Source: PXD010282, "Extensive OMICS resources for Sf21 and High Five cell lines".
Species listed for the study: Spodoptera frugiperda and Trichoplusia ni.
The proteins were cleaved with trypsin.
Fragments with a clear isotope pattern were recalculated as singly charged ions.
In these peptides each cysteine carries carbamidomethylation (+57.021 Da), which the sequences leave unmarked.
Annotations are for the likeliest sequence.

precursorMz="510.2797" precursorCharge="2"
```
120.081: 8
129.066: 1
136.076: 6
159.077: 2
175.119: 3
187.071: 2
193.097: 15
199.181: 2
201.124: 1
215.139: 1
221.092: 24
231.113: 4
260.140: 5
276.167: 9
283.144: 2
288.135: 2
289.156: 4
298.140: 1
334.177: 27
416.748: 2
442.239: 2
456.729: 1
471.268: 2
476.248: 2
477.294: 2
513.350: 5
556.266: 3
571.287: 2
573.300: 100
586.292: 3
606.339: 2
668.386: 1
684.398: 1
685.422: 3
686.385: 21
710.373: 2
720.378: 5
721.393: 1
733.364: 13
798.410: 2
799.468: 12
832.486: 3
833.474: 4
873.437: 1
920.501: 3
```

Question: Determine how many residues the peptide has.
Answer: Peptide length = 9 residues.

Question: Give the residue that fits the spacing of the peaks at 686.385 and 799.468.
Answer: Spacing 113.083 -> leucine or isoleucine (L/I), residue mass 113.084.

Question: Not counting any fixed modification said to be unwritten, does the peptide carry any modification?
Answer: No reportable modification.

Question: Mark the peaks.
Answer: 175.12 (y1), 276.17 (y2), 476.25 (y4), 573.30 (y5), 686.39 (y6), 799.47 (y7), 221.09 (b2), 334.18 (b3), 193.10 (a2), 298.14 (internal PAE), 136.08 (Imm-Y)

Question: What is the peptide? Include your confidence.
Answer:
1. GYLLPAETR, 0.99